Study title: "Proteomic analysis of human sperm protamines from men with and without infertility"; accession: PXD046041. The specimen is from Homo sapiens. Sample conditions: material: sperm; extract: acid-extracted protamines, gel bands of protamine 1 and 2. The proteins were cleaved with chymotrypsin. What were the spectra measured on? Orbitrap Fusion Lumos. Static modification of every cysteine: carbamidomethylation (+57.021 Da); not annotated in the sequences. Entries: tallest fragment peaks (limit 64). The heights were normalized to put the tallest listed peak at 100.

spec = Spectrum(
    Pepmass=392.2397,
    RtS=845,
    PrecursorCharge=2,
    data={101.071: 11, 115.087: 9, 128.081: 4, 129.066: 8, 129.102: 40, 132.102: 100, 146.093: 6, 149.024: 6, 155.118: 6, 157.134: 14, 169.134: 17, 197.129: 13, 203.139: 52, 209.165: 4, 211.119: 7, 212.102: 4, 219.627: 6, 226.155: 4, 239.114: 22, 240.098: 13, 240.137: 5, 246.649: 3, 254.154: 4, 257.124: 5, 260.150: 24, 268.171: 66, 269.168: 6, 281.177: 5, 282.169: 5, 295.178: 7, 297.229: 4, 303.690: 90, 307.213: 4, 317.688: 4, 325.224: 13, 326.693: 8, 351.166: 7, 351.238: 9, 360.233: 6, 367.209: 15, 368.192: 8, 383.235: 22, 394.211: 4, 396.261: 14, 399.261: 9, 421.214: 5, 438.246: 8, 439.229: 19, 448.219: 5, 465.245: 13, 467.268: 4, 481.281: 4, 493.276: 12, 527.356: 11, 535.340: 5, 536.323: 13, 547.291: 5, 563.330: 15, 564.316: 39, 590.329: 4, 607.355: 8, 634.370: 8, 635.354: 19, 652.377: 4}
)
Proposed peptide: QQKPVAL - 98%
Formula: C35H62N10O10
Monoisotopic mass: 782.4650 Da
Precursor mass error: -0.2 ppm
Intensity explained: 50%
Cleavages seen: 4 of 6
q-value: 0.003
From protein: Kappa-casein (CSN3, P02668)
Protein positions: 65-71
Residues whose order the peaks leave open: P4-V5
What each peak is: y1 = 132.10, y2 = 203.14, y4 = 399.26, y5 = 527.36, b2 = 257.12, b6 = 652.38, b6++ = 326.69, b2-H2O = 239.11, b2-NH3 = 240.10, b3-H2O = 367.21, b3-NH3 = 368.19, b4-NH3 = 465.25, b5-H2O = 563.33, b5-NH3 = 564.32, b5-H2O++ = 282.17, b6-H2O = 634.37, b6-NH3 = 635.35, b6-H2O++ = 317.69, a1 = 101.07, parent-H2O++ = 383.24, int PV-CO = 169.13, int PV = 197.13, int KP = 226.16, int KPV = 325.22, int KPVA = 396.26